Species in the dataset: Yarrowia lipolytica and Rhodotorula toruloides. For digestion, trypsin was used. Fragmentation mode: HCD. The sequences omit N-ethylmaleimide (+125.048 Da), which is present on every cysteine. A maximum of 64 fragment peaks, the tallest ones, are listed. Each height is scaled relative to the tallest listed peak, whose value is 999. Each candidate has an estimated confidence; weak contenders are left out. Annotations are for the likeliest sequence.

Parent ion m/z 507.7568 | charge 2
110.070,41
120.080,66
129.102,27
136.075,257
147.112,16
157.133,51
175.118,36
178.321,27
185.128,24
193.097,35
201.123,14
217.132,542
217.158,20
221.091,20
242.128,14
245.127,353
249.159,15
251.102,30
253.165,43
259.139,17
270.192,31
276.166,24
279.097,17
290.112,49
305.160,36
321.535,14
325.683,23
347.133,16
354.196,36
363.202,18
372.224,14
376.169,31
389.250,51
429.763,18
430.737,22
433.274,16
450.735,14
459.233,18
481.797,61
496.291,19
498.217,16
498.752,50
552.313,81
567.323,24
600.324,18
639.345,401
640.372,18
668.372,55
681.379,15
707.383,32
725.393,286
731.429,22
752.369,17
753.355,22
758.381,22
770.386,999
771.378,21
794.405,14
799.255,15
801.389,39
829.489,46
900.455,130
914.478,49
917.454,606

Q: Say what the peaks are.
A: 175.118 is y1, 276.166 is y2, 389.250 is y3, 552.313 is y4, 639.345 is y5, 770.386 is y6, 917.454 is y7, 459.233 is y7^2+, 245.127 is b2, 376.169 is b3, 259.139 is y2-NH3, 372.224 is y3-NH3, 752.369 is y6-H2O, 753.355 is y6-NH3, 217.132 is a2, 498.752 is p-H2O^2+, 251.102 is int(SY), 120.080 is imm(F), 136.075 is imm(Y)

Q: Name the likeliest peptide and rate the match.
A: PFMSYLTR
Reliability: secure

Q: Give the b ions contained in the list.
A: b2 and b3.

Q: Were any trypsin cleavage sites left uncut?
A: Zero.

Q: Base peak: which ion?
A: For m/z 770.386, the assignment is y6: the last 6 residues (MSYLTR), charge 1+.